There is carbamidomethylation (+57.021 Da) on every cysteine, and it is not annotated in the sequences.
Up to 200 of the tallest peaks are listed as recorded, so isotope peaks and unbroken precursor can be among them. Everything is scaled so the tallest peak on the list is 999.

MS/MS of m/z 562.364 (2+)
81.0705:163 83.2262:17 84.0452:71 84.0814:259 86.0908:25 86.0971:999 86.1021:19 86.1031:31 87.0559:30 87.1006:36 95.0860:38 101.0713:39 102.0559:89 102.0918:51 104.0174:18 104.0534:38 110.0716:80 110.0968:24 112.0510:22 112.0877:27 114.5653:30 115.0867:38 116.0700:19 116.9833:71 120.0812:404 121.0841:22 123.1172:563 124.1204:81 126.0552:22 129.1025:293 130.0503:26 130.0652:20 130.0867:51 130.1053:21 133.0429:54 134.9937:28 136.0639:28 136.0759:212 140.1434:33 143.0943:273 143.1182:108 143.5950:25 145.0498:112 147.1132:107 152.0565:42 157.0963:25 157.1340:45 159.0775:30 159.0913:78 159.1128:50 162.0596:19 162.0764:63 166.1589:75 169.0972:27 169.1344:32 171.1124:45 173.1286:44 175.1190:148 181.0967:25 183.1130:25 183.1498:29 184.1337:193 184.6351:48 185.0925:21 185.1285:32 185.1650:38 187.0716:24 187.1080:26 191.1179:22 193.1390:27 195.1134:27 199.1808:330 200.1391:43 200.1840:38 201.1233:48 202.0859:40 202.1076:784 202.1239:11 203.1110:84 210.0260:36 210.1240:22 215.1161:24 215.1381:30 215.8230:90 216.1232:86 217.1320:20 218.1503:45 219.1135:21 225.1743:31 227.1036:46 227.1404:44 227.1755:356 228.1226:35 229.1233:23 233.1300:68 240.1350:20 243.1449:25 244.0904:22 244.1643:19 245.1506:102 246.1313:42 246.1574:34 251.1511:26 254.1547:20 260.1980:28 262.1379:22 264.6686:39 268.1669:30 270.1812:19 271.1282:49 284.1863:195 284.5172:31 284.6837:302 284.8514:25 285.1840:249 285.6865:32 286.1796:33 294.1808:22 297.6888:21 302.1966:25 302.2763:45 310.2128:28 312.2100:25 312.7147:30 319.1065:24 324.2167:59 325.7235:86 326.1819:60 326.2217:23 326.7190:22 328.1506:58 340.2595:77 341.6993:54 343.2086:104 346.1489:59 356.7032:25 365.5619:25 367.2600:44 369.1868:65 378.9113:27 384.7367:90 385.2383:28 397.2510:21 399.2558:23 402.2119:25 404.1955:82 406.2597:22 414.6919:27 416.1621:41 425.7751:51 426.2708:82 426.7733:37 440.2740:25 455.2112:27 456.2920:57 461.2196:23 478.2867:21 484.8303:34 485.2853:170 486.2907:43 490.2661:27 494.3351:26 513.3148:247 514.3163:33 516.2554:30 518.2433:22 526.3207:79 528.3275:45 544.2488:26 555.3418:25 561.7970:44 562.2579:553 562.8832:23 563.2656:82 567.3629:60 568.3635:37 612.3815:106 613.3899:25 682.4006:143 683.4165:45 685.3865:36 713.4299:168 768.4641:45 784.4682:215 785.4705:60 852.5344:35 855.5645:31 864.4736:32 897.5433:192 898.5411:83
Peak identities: y1 +R at 175.1190, y2 +A at 246.1574, y3 +P at 343.2086, y4 +L at 456.2920, y5 +G at 513.3148, y6 +V at 612.3815, y7 +T at 713.4299, y8 +A at 784.4682, y9 +L at 897.5433, b2 +LL at 227.1755, b3 +L at 340.2595, y3-17 at 326.1819, y9-18(2+) at 440.2740, b5-18 at 494.3351, a2 at 199.1808, int(GLP) at 268.1669, int(VGL) at 270.1812, L/I immonium at 86.0971, R-17 immonium at 112.0877, a2 M+1 at 200.1840, y5 M+1 at 514.3163, y6 M+1 at 613.3899, y8 M+1 at 785.4705, y9 M+1 at 898.5411
Plausible peptides:
1) LLLATVGLPAR | 99%
Chemical formula: C52H94N14O13
Theoretical neutral mass: 1122.7125 Da
Share of listed intensity explained: 24%
Bond coverage: 9 of 10
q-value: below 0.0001

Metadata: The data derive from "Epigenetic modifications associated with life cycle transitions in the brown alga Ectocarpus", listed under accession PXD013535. Organism: Ectocarpus siliculosus. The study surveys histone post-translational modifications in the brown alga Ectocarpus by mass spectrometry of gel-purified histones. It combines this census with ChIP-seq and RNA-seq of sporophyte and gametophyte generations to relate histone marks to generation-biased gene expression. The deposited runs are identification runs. The sample: strain: Ec32; material: histones from isolated nuclei; extract: acid-extracted histones, SDS-PAGE gel band, protease digest. Digestion protease: trypsin. Note that the data were acquired on Q Exactive HF-X with HCD fragmentation.